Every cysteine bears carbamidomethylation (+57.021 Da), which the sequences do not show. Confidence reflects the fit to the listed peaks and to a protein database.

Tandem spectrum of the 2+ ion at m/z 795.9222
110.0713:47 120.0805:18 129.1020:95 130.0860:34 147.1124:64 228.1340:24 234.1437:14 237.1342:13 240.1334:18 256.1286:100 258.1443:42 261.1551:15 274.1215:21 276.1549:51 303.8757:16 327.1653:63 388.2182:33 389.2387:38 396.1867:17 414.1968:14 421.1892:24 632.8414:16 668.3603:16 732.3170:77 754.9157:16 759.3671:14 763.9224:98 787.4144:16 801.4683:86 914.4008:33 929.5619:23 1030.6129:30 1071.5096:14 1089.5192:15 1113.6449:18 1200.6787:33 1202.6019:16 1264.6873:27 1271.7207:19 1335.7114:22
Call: (fo)-QVASM(ox)TKPTTIIEK
Certainty: 0.90
Mods: formylation on the N-terminus and oxidation on M5
Chemical formula: C68H119N17O24S
Mass error: -2.3 ppm
Explained intensity: 73%
Bond coverage: 10 of 13
From protein: Fatty acid-binding protein, heart (FABP3, P05413)
Taxon: Homo sapiens
Neutral mass: 1589.830 Da
Residues whose order the peaks leave open: Q1-V2, P8-T10
Fragment assignments:
| m/z | ion |
|---|---|
| 129.10 | y1-H2O |
| 130.09 | y1-NH3 |
| 147.11 | y1 |
| 228.13 | a2 |
| 256.13 | b2 |
| 258.14 | y2-H2O |
| 276.15 | y2 |
| 327.17 | b3 |
| 389.24 | y3 |
| 396.19 | b4-H2O |
| 414.20 | b4 |
| 632.84 | y11²⁺ |
| 668.36 | y12²⁺ |
| 763.92 | precursor-CH4SO²⁺ |
| 787.41 | precursor-NH3²⁺ |
| 801.47 | y7 |
| 929.56 | y8 |
| 1030.61 | y9 |
| 1071.51 | b10-H2O |
| 1089.52 | b10 |
| 1113.64 | y10-CH4SO |
| 1200.68 | y11-CH4SO |
| 1202.60 | b11 |
| 1264.69 | y11 |
| 1271.72 | y12-CH4SO |
| 1335.71 | y12 |

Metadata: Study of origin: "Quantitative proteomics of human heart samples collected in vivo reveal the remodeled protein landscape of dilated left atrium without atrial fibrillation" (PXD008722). The biological material was derived from Homo sapiens. The sample: material: right atrium biopsy; clinical group: mitral valve regurgitation; fraction: 3. Proteins were cut into peptides with trypsin. These are HCD spectra acquired on Q Exactive.